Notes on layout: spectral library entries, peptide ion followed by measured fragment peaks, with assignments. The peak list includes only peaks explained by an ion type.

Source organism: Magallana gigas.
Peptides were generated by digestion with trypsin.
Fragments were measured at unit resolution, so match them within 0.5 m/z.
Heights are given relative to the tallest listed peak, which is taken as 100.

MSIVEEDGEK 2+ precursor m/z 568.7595
1006.4 | 9 <y9 iso1>
1005.5 | 20 <y9>
919.4 | 15 <y8 iso1>
918.5 | 36 <y8>
806.4 | 21 <y7 iso1>
805.4 | 75 <y7>
707.3 | 20 <y6 iso1>
706.4 | 59 <y6>
577.3 | 11 <y5>
559.5 | 100 <precursor-H2O++>
459.9 | 22 <y8++>
431.3 | 14 <b4>
403.4 | 11 <y7++ or a4>
332.3 | 12 <b3>
314.3 | 30 <b3-H2O>
Chance of being right: 99%

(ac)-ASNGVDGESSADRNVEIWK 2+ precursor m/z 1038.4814
1744.8 | 30 <b17 iso1>
1743.8 | 33 <b17>
1631.8 | 18 <b16 iso1>
1630.8 | 24 <b16>
1606.8 | 5 <y14 iso1>
1605.8 | 5 <y14>
1502.7 | 8 <b15 iso1>
1501.7 | 8 <b15>
1491.9 | 6 <y13 iso1>
1490.7 | 7 <y13>
1305.7 | 8 <y11 iso1>
1304.7 | 10 <y11>
1217.7 | 6 <y10>
1130.6 | 5 <y9>
1029.7 | 18 <precursor-H2O++>
1017.3 | 8 <b11>
982.3 | 12 <y18++>
965.4 | 7 <b18++>
945.6 | 13 <y7 iso1>
944.6 | 25 <y7>
881.6 | 4 <y16++>
859.5 | 4 <b9>
803.6 | 5 <y14++>
746.1 | 100 <y13++>
575.3 | 8 <y4>
471.3 | 5 <b5>
446.3 | 8 <y3>
372.2 | 11 <b4>
333.2 | 8 <y2>
Chance of being right: 99%